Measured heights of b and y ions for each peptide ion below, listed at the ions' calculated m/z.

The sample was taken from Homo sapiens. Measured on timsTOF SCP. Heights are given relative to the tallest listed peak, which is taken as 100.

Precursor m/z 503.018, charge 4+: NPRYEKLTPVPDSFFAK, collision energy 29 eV
-----
mass=660.310;height=100 b5+
mass=406.203;height=86 y7++
mass=365.218;height=75 y3+
mass=550.298;height=74 b9++
mass=501.772;height=56 b8++
mass=599.833;height=47 b10++
mass=451.248;height=46 b7++
mass=599.319;height=46 y5+
mass=811.398;height=46 y7+
mass=512.287;height=41 y4+
mass=788.405;height=41 b6+
mass=368.204;height=36 b3+
mass=714.346;height=26 y6+
mass=531.267;height=25 b4+
mass=1002.537;height=8 b8+
-----

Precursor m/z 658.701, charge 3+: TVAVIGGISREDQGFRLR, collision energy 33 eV
-----
mass=887.490;height=100 y16++
mass=745.895;height=88 y13++
mass=388.730;height=39 y6++
mass=371.229;height=36 b4+
mass=802.437;height=33 y14++
mass=484.313;height=31 b5+
mass=717.384;height=27 y12++
mass=272.160;height=23 b3+
mass=444.304;height=23 y3+
mass=900.492;height=20 b17++
mass=851.971;height=16 y15++
mass=201.123;height=15 b2+
mass=648.394;height=10 y5+
-----

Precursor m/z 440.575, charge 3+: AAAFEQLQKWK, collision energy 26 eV
-----
mass=589.322;height=100 y9++
mass=361.187;height=98 b4+
mass=553.803;height=68 y8++
mass=1106.599;height=55 y8+
mass=480.269;height=53 y7++
mass=333.192;height=45 y2+
mass=830.488;height=44 y6+
-----

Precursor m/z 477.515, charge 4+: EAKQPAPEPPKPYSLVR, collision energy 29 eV
-----
mass=457.241;height=100 b4+
mass=528.814;height=83 y9++
mass=474.303;height=70 y4+
mass=431.761;height=66 y7++
mass=734.420;height=60 y6+
mass=480.287;height=44 y8++
mass=367.713;height=40 y6++
mass=637.367;height=39 y5+
mass=554.293;height=35 b5+
mass=387.271;height=32 y3+
mass=625.330;height=27 b6+
mass=959.567;height=27 y8+
mass=587.317;height=21 b11++
mass=862.515;height=16 y7+
mass=641.861;height=13 y11++
mass=329.182;height=6 b3+
-----

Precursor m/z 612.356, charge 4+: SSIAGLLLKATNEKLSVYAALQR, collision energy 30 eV
-----
mass=558.336;height=100 y5+
mass=907.500;height=86 y8+
mass=903.018;height=73 y16++
mass=359.193;height=69 b4+
mass=782.428;height=69 y14++
mass=721.399;height=68 y6+
mass=696.386;height=66 y12++
mass=574.843;height=62 y10++
mass=746.910;height=62 y13++
mass=820.468;height=51 y7+
mass=529.298;height=44 b6+
mass=288.155;height=39 b3+
mass=487.299;height=39 y4+
mass=863.509;height=39 b17++
mass=713.917;height=38 b14++
mass=303.178;height=37 y2+
mass=846.476;height=23 y15++
mass=416.262;height=10 y3+
mass=642.382;height=10 b7+
mass=1020.584;height=8 y9+
-----

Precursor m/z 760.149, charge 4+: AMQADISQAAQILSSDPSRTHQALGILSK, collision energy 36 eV
-----
mass=704.407;height=100 y13++
mass=402.181;height=79 b4+
mass=331.143;height=52 b3+
mass=805.436;height=52 y15++
mass=347.229;height=50 y3+
mass=1026.066;height=44 y19++
mass=905.495;height=43 y17++
mass=630.419;height=38 y6+
mass=630.292;height=37 b6+
mass=962.037;height=35 y18++
mass=1097.103;height=35 y21++
mass=845.382;height=34 b8+
mass=848.952;height=33 y16++
mass=517.334;height=30 y5+
mass=1341.683;height=30 b13+
mass=701.456;height=28 y7+
mass=517.208;height=27 b5+
mass=717.324;height=27 b7+
mass=916.419;height=27 b9+
mass=761.920;height=22 y14++
mass=612.365;height=21 y11++
mass=1061.584;height=16 y20++
-----

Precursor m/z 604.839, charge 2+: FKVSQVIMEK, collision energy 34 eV
-----
mass=276.171;height=100 b2+
mass=407.196;height=92 y3+
mass=375.239;height=62 b3+
mass=933.523;height=56 b8+
mass=834.439;height=52 y7+
mass=276.155;height=51 y2+
mass=520.280;height=36 y4+
mass=747.407;height=30 y6+
mass=689.398;height=20 b6+
mass=933.507;height=16 y8+
-----

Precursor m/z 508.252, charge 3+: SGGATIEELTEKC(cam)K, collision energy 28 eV
-----
mass=661.337;height=100 y11++
mass=389.710;height=98 y6++
mass=689.848;height=95 y12++
mass=907.455;height=91 y7+
mass=564.281;height=83 y4+
mass=307.143;height=82 y2+
mass=374.167;height=79 b5+
mass=518.753;height=79 y8++
mass=454.231;height=78 y7++
mass=575.295;height=78 y9++
mass=665.329;height=78 y5+
mass=625.818;height=77 y10++
mass=435.238;height=70 y3+
mass=333.168;height=65 y5++
mass=202.082;height=59 b3+
mass=718.359;height=59 y13++
mass=959.468;height=55 b10+
mass=487.251;height=52 b6+
mass=1036.498;height=48 y8+
mass=778.413;height=38 y6+
-----

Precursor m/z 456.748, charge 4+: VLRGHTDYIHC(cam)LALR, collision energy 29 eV
-----
mass=472.324;height=100 y4+
mass=632.355;height=98 y5+
mass=385.211;height=74 y6++
mass=332.698;height=64 b6++
mass=390.212;height=55 b7++
mass=441.753;height=53 y7++
mass=523.284;height=51 y8++
mass=359.240;height=43 y3+
mass=471.743;height=42 b8++
mass=563.341;height=39 b5+
mass=369.261;height=34 b3+
mass=769.414;height=33 y6+
mass=631.322;height=24 y10++
mass=288.203;height=23 y2+
mass=426.282;height=20 b4+
mass=779.416;height=17 b7+
mass=1045.561;height=16 y8+
mass=882.498;height=15 y7+
mass=664.389;height=14 b6+
mass=942.479;height=6 b8+
mass=1192.622;height=6 b10+
-----